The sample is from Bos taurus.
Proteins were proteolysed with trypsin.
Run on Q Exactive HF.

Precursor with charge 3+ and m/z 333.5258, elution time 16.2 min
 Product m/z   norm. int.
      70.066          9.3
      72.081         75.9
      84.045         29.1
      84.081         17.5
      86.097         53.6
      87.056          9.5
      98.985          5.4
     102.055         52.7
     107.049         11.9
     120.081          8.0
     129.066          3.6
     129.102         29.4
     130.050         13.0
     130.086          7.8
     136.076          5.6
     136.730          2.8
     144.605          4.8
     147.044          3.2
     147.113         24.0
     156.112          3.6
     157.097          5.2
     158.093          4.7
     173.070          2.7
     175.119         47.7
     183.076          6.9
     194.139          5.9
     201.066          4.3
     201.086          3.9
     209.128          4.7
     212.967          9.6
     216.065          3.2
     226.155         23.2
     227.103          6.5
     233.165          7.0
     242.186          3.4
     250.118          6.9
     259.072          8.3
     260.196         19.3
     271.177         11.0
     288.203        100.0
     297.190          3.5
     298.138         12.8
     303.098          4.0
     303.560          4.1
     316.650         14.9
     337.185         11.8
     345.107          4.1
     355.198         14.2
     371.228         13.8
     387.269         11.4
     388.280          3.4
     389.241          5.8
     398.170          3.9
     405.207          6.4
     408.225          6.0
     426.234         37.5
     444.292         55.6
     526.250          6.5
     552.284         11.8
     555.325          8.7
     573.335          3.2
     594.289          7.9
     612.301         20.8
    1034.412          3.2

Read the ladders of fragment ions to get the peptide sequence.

The 3+ precursor at m/z 333.5258 corresponds to a neutral mass of 997.556 Da.

Start at 19.018 (water plus a proton) and follow the y series from the C-terminus:
y1 175.119: +156.101 = R
y2 288.203: +113.084 = L/I
y3 387.269: +99.066 = V
y4 444.292: +57.023 = G
y5 573.335: +129.043 = E
Subtracting the last y ion from MH+: 425.23 = a gap that this step does not resolve

b ions read from the N-terminal end; the starting point is a proton (1.007):
b2 226.155: +225.148 = a gap (could be K + P, in either order)
b3 355.198: +129.043 = E
b4 426.234: +71.036 = A
b ion 612.301: +186.067 = a gap (could be W, or A + D, or E + G, in either order)
Last b ion to whole peptide (MH+, less water): 368.25 = a gap that this step does not resolve

These singly charged ions give only part of the sequence: [225.148 Da]EAEGVLR. Each L may be isoleucine.

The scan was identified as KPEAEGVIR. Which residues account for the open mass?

KP weighs 225.148, for the gap of 225.148.
The whole peptide comes to 997.556 Da, against 997.556 measured.

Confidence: 99%
Fragment assignments: y1 175.119, y2 288.203, y2++ 144.605, y3 387.269, y3++ 194.139, y4 444.292, y5 573.335, b2 226.155, b3 355.198, b4 426.234, b6 612.301, y1-NH3 158.093, y2-NH3 271.177, y5-H2O 555.325, b2-NH3 209.128, b3-H2O 337.185, b4-H2O 408.225, b6-H2O 594.289, b6-NH3++ 298.138, int(GV-CO) 129.102, int(GV) 157.097, int(EA-H2O) 183.076, int(EA) 201.086, int(PE) 227.103, immonium P 70.066, immonium V 72.081, immonium E-H2O 84.045, immonium K-NH3 84.081, immonium L/I 86.097, immonium E 102.055